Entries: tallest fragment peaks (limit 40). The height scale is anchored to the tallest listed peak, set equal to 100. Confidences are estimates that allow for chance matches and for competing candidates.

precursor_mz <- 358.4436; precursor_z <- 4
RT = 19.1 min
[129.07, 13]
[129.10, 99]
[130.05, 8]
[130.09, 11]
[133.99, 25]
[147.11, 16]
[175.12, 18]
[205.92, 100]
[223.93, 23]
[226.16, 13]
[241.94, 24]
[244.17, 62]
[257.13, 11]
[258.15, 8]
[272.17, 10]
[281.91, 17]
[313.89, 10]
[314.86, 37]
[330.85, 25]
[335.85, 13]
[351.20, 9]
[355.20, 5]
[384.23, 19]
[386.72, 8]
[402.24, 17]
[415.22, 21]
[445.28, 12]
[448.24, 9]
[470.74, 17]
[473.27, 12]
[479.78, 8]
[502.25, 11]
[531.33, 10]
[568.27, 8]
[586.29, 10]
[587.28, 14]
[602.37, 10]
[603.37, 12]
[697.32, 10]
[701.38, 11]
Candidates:
1. KVSSAEGAAKEEPK 99%
Molecular formula: C60H103N17O23; Share of listed intensity explained: 45%; Precursor neutral mass: 1429.745 Da; Order not fixed by the main ion series: K1-S4, A9-K10
Peak labels: 147.11 y1+; 244.17 y2+; 502.25 y4+; 701.38 y6+; 351.20 y6++; 386.72 y7++; 258.15 y7+++; 415.22 y8++; 402.24 b4+; 473.27 b5+; 129.10 y1-H2O+; 130.09 y1-NH3+; 226.16 y2-H2O+; 355.20 y3-H2O+; 470.74 y9-H2O++; 384.23 b4-H2O+; 445.28 a5+

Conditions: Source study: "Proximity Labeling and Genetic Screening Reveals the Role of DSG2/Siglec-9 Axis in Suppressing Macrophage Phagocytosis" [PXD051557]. This one is from Homo sapiens. Sample conditions: strain: A375 melanoma cell line; material: cells; extract: streptavidin enrichment of biotinylated proteins. Proteins were digested with trypsin. Acquisition details: instrument Q Exactive, fragmentation HCD.